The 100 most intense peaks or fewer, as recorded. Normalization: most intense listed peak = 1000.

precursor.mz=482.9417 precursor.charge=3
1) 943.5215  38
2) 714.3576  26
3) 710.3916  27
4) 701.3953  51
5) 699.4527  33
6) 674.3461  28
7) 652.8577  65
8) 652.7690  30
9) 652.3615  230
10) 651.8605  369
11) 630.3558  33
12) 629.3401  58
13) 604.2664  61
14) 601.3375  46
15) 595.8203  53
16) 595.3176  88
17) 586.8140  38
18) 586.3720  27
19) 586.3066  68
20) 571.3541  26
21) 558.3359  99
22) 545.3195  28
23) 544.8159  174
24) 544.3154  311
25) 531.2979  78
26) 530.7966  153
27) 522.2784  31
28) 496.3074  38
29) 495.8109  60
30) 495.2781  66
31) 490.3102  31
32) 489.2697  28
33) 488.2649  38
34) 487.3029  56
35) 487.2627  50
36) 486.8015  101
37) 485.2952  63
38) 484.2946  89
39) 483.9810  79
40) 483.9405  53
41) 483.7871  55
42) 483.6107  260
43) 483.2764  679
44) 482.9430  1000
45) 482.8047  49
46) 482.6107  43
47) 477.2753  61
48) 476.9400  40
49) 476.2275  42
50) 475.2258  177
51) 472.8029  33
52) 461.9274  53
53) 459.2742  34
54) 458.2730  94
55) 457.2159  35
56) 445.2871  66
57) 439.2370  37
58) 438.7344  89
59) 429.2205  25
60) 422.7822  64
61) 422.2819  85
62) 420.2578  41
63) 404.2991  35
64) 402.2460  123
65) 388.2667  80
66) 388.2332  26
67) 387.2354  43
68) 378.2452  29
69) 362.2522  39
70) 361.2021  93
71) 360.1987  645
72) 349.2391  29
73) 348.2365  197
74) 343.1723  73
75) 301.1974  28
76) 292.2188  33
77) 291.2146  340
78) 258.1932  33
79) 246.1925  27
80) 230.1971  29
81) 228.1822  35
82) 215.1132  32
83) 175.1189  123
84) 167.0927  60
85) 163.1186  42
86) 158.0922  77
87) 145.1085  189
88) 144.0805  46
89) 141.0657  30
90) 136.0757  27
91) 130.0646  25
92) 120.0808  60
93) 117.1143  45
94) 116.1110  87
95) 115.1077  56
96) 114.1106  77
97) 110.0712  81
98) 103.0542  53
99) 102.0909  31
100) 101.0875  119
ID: (+144.10)-LEALK(+144.10)EN(+0.98)GGAR
Est. probability: 0.99
Elemental formula: C56[13C]6H107N17[15N]2O20 | Intensity explained: 63% | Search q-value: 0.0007 | Source protein: Apolipoprotein A-I (APOA1, P02647) | Species: Homo sapiens | Measured neutral mass: 1445.803 Da | Residues whose order the peaks leave open: none
Interpreted peaks: 175.1189 -> y1; 360.1987 -> y4; 475.2258 -> y5; 604.2664 -> y6; 438.7344 -> y7++; 495.2781 -> y8++; 530.7966 -> y9++; 595.3176 -> y10++; 258.1932 -> b1; 387.2354 -> b2; 458.2730 -> b3; 571.3541 -> b4; 422.2819 -> b5++; 486.8015 -> b6++; 544.3154 -> b7++; 601.3375 -> b9++; 158.0922 -> y1-NH3; 343.1723 -> y4-NH3; 522.2784 -> y9-NH3++; 586.3066 -> y10-H2O++; 230.1971 -> a1; 476.9400 -> precursor-H2O+++; 482.9430 -> precursor+++; 402.2460 -> internal-K(+144.10)E; 586.3720 -> internal-EALK(+144.10); 630.3558 -> internal-LK(+144.10)EN(+0.98); 145.1085 -> cleaved tag; 114.1106 -> tag reporter; 115.1077 -> tag reporter; 116.1110 -> tag reporter; 117.1143 -> tag reporter; 361.2021 -> y4 M+1; 422.7822 -> b5++ M+1; 439.2370 -> y7++ M+1; 459.2742 -> b3 M+1; 476.2275 -> y5 M+1; 477.2753 -> precursor-H2O+++ M+1; 483.2764 -> precursor+++ M+1; 483.6107 -> precursor+++ M+2; 483.9405 -> precursor+++ M+3; 487.3029 -> b6++ M+1; 531.2979 -> y9++ M+1; 544.8159 -> b7++ M+1; 545.3195 -> b7++ M+2; 586.8140 -> y10-H2O++ M+1; 595.8203 -> y10++ M+1

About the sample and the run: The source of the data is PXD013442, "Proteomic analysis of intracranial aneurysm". The sample was taken from Homo sapiens. Sample conditions: material: brain vessel tissue; groups in itraq mix: control and three intracranial aneurysm subgroups (pooled). Proteolysis was carried out with trypsin. Peptides were fragmented with HCD and the spectra were recorded on LTQ Orbitrap.